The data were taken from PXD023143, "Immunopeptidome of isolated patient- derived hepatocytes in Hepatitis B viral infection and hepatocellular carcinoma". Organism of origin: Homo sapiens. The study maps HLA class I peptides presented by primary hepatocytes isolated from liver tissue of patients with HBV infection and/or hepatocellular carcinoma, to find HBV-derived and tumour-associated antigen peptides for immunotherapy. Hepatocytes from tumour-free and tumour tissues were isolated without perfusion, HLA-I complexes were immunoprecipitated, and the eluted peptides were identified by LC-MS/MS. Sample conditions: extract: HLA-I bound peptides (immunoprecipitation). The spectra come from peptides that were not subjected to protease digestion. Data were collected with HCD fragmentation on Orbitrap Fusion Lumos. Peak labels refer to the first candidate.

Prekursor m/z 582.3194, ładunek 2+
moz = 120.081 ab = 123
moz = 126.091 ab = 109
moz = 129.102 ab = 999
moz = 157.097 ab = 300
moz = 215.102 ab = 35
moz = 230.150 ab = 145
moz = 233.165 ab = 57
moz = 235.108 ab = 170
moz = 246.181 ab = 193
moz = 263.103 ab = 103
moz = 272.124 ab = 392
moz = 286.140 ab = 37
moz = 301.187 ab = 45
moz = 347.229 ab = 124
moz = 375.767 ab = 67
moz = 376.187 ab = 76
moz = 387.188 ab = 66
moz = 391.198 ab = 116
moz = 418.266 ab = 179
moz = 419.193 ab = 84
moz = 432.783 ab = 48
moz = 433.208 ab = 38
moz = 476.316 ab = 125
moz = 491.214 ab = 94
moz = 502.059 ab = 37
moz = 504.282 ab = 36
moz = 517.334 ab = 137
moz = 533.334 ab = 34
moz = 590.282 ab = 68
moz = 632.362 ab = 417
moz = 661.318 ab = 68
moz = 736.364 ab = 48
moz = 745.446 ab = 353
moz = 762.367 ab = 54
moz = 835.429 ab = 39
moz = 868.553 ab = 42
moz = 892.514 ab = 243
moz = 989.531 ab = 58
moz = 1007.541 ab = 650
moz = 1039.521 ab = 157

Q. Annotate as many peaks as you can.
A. 246.18 is y2 +KV | 347.23 is y3 +T | 418.27 is y4 +A | 517.33 is y5 +V | 632.36 is y6 +D | 745.45 is y7 +I | 892.51 is y8 +F | 1007.54 is y9 +D | 157.10 is b2 +GV | 272.12 is b3 +D | 419.19 is b4 +F | 989.53 is y9-H2O | 129.10 is a2 | 391.20 is a4 | 215.10 is internal-VD | 230.15 is internal-TK | 235.11 is internal-DF-CO | 263.10 is internal-DF | 286.14 is internal-DVA | 301.19 is internal-ATK | 376.19 is internal-DFI | 387.19 is internal-DVAT | 491.21 is internal-DFID | 120.08 is imm(F)

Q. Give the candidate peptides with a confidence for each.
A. {"GVDFIDVATKV": 0.99}